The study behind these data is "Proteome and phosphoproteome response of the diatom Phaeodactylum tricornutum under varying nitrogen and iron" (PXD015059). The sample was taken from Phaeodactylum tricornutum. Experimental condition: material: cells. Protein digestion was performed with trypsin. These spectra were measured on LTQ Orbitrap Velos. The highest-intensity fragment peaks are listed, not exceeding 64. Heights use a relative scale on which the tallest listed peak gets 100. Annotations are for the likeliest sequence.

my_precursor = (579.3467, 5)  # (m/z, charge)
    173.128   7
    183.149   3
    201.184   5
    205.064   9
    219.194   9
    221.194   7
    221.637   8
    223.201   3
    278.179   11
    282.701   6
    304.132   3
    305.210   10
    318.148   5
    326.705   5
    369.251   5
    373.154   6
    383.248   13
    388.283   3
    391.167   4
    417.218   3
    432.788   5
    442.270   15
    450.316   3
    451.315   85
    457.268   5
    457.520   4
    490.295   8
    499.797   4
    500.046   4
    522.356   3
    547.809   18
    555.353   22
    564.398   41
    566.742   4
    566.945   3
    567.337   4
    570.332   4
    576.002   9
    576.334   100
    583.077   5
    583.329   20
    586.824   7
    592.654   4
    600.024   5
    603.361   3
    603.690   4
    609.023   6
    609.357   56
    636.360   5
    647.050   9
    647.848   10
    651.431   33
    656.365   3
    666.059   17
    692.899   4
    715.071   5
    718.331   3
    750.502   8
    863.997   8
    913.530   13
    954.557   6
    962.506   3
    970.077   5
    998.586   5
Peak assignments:
m/z 576.334: b10^3+
m/z 451.315: y1
m/z 609.357: b11^3+
m/z 564.398: y2
m/z 651.431: y3
m/z 555.353: b2
m/z 583.329: b8^2+
m/z 547.809: b7^2+
m/z 666.059: b13^3+
m/z 442.270: b1
m/z 913.530: b11^2+
m/z 383.248: b4^2+
m/z 278.179: b2^2+
m/z 305.210: tag ion
m/z 647.848: b9^2+
m/z 205.064: GM(ox) internal
m/z 647.050: b12^3+
m/z 863.997: b10^2+
m/z 221.637: b1^2+
m/z 750.502: y4
m/z 490.295: b6^2+
m/z 954.557: y6
m/z 282.701: y2^2+
m/z 715.071: b14^3+
m/z 432.788: b5^2+
m/z 970.077: b12^2+
m/z 326.705: b3^2+
m/z 318.148: IGM(ox) internal
m/z 998.586: b13^2+
m/z 417.218: VIGM(ox) internal
m/z 304.132: GM(ox)V internal
Likeliest peptide: (itraq8)-HLPIVDDAEK(itraq8)VIGM(ox)VSIK(itraq8) - high
Modifications: an iTRAQ 8-plex tag on the N-terminus, an iTRAQ 8-plex tag on K10, oxidation on M14 and an iTRAQ 8-plex tag on K18
Molecular formula: C109[13C]21H222N31[15N]3O36S
Calculated mass: 2891.6922 Da
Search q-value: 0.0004
From protein: CBS domain-containing protein (PHATRDRAFT_47178, B7G2R8)
Position in protein: 134-151
Stretches of unproven order: none